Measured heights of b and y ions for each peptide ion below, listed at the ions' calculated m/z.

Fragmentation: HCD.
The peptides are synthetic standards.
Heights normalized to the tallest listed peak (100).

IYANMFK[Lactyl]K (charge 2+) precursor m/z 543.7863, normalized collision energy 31
147.113|13 y1
277.155|42 b2
313.173|5 y4^2+
347.229|39 y2
348.192|15 b3
462.235|4 b4
487.244|5 y7^2+
494.297|27 y3
593.275|3 b5
625.338|17 y4
739.381|31 y5
740.344|1 b6
810.418|100 y6
973.481|44 y7

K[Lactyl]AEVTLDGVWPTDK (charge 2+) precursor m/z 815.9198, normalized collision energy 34
147.113|10 y1
262.140|10 y2
272.160|49 b2
363.187|7 y3
401.203|77 b3
460.240|100 y4
500.271|12 b4
646.320|38 y5
680.343|3 y12^2+
742.867|3 b13^2+
802.409|18 y7
917.436|15 y8
985.520|3 b9
1030.520|13 y9
1131.568|33 y10
1230.636|14 y11
1359.679|15 y12
1430.716|7 y13

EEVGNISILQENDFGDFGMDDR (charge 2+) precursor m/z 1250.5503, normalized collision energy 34
175.119|100 y1
259.092|21 b2
290.146|98 y2
358.161|12 b3
593.235|19 y5
740.303|87 y6
1059.420|59 y9
1288.490|19 y11
1658.675|30 y14

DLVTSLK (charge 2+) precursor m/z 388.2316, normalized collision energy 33
147.113|72 y1
229.118|44 b2
260.197|38 y2
347.229|48 y3
448.277|86 y4
547.345|100 y5

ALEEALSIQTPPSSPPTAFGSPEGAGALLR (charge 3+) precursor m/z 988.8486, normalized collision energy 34
175.119|26 y1
185.128|13 b2
288.203|6 y2
314.171|10 b3
442.253|11 y9^2+
443.214|14 b4
514.251|17 b5
529.346|8 y5
600.383|3 y6
627.335|13 b6
657.404|25 y7
714.367|9 b7
722.383|5 y15^2+
770.910|91 y16^2+
786.447|7 y8
827.451|4 b8
883.500|59 y9
906.468|4 y19^2+
954.994|76 y20^2+
955.509|100 b9
970.532|18 y10
1005.518|3 y21^2+
1027.553|57 y11
1056.557|6 b10
1174.621|46 y12
1245.659|15 y13
1250.663|3 b12
1346.706|11 y14
1443.759|30 y15
1540.812|33 y16
1627.844|3 y17
1714.876|6 y18
1811.929|5 y19

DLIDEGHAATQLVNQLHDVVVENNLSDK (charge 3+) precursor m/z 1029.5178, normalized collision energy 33
147.113|44 y1
229.118|96 b2
262.140|44 y2
342.202|25 b3
349.172|97 y3
426.198|3 b8^2+
457.229|16 b4
462.256|31 y4
512.241|2 b10^2+
576.270|8 b11^2+
576.299|17 y5
586.272|7 b5
632.812|19 b12^2+
643.293|8 b6
682.346|7 b13^2+
684.841|52 y12^2+
690.342|51 y6
739.368|5 b14^2+
741.383|11 y13^2+
780.352|70 b7
803.397|21 b15^2+
819.384|64 y7
851.389|62 b8
859.939|6 b16^2+
862.434|20 y15^2+
911.968|16 y16^2+
918.453|75 y8
922.427|50 b9
928.469|17 b17^2+
968.510|12 y17^2+
985.982|63 b18^2+
1017.521|82 y9
1023.474|27 b10
1032.540|6 y18^2+
1035.516|45 b19^2+
1083.063|22 y19^2+
1085.050|48 b20^2+
1116.589|60 y10
1118.582|38 y20^2+
1134.585|19 b21^2+
1151.533|57 b11
1154.101|42 y21^2+
1199.106|17 b22^2+
1222.630|21 y22^2+
1231.616|95 y11
1251.141|29 y23^2+
1256.127|11 b23^2+
1264.617|62 b12
1313.149|14 b24^2+
1315.662|8 y24^2+
1363.685|45 b13
1368.675|100 y12
1369.691|70 b25^2+
1373.176|20 y25^2+
1429.718|8 y26^2+
1477.728|18 b14
1481.759|20 y13
1605.787|18 b15
1609.818|6 y14
1718.871|24 b16
1723.861|17 y15
1822.929|5 y16

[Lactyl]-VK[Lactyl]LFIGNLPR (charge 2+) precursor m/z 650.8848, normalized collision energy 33
172.097|6 b1
175.119|14 y1
272.172|25 y2
372.213|90 b2
385.256|3 y3
485.297|32 b3
499.299|8 y4
556.320|51 y5
632.365|5 b4
669.404|42 y6
816.473|100 y7
929.557|65 y8
1129.673|6 y9